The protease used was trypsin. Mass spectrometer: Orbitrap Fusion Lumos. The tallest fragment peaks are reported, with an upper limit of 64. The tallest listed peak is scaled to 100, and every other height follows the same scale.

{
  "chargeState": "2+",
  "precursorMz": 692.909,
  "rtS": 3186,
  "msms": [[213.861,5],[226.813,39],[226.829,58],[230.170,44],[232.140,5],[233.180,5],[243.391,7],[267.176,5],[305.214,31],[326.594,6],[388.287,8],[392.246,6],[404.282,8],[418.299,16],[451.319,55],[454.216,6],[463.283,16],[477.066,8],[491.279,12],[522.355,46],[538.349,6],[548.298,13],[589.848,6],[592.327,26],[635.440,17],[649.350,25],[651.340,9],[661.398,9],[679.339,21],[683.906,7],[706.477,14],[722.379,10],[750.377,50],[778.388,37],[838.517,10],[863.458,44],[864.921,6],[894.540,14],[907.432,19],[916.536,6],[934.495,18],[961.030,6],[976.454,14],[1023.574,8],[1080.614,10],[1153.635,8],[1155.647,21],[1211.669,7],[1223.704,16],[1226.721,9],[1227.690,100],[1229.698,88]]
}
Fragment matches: 451.319 -> y1 +K(+304.21), 522.355 -> y2 +A, 635.440 -> y3 +I, 706.477 -> y4 +A, 894.540 -> y6 +GM, 1023.574 -> y7 +E, 491.279 -> b2 +(+304.21)-GE, 548.298 -> b3 +G, 679.339 -> b4 +M, 750.377 -> b5 +A, 863.458 -> b6 +I, 934.495 -> b7 +A, 463.283 -> a2, 651.340 -> a4, 722.379 -> a5, 683.906 -> p-H2O 2+, 305.214 -> tag ion
Call: (+304.21)-GEGMAIAK(+304.21)
Estimated confidence: 0.99
Runners-up: none
Elemental formula: C48[13C]14H107N11[15N]4O17S; Intensity explained: 37%; Cleavages seen: 7 of 7; Order taken from the database: none